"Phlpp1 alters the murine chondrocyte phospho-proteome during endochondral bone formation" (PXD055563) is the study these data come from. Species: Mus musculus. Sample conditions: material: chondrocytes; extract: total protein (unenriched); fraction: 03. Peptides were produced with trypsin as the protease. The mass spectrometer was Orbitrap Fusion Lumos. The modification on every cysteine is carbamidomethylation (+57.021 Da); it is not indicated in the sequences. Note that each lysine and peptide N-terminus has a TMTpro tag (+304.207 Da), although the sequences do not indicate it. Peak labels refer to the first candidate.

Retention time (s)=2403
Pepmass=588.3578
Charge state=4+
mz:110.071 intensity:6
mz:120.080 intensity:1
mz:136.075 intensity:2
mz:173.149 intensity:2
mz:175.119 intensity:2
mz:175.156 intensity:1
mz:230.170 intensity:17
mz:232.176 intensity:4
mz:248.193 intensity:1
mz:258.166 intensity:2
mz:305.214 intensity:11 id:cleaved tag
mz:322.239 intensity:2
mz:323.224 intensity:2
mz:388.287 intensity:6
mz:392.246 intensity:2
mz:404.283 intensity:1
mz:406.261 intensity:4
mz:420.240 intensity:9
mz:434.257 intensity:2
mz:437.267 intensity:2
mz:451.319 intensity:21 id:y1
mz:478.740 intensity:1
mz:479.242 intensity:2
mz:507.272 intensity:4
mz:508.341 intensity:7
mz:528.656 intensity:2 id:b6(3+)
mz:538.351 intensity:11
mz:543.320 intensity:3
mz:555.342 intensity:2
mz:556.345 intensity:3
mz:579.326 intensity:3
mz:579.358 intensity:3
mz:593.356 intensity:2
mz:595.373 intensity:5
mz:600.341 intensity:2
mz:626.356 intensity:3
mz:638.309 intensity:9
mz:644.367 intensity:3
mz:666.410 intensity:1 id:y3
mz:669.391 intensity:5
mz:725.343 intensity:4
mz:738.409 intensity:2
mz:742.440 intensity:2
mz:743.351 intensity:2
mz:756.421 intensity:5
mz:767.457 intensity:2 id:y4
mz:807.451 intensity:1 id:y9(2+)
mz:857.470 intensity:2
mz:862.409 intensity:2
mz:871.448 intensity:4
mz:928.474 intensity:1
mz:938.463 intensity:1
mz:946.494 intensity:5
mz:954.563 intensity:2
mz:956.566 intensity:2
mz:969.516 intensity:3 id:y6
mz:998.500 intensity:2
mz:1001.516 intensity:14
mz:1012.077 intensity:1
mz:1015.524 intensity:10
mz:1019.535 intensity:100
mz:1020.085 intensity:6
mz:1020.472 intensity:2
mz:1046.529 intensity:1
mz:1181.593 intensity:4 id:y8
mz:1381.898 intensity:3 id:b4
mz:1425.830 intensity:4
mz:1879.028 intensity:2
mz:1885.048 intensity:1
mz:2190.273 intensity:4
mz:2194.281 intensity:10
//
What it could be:
1. KKPDSDTSQK [90%]
Modified residues: only the fixed ones
Precursor error: +0.5 ppm
Intensity explained: 13%
Backbone bonds with an ion: 6 of 9
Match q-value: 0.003
Measured neutral mass: 2349.402 Da
Order not shown by the fragments: P3-D4, S5-D6, S8-Q9